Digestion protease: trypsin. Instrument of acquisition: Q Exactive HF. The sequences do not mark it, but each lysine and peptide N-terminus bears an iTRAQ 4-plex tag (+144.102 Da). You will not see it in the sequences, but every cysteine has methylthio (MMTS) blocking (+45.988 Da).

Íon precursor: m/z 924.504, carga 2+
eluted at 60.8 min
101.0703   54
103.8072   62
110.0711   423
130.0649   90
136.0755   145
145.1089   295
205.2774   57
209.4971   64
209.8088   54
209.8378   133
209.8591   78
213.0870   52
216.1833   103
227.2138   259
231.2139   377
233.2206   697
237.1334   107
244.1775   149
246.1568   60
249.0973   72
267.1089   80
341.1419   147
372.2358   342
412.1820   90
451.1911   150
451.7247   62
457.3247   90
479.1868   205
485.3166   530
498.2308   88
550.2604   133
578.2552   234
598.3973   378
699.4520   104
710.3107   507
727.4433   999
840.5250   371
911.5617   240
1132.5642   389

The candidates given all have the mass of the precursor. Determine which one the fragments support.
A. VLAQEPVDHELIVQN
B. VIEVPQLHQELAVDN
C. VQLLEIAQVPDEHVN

C: VQLLEIAQVPDEHVN. For the b and y ions, the match counts are 1 for A, 1 for B and 9 for C.

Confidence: 99%
Assignments: 101.0703: imm Q, 110.0711: imm H, 145.1089: whole tag, 213.0870: int. PD, 216.1833: a1, 237.1334: int. HV, 244.1775: b1, 249.0973: int. EH-18, 267.1089: int. EH, 372.2358: b2, 457.3247: a3, 479.1868: int. PDEH, 485.3166: b3, 498.2308: y4, 578.2552: int. PDEHV, 598.3973: b4, 699.4520: a5, 710.3107: y6, 727.4433: b5, 840.5250: b6, 911.5617: b7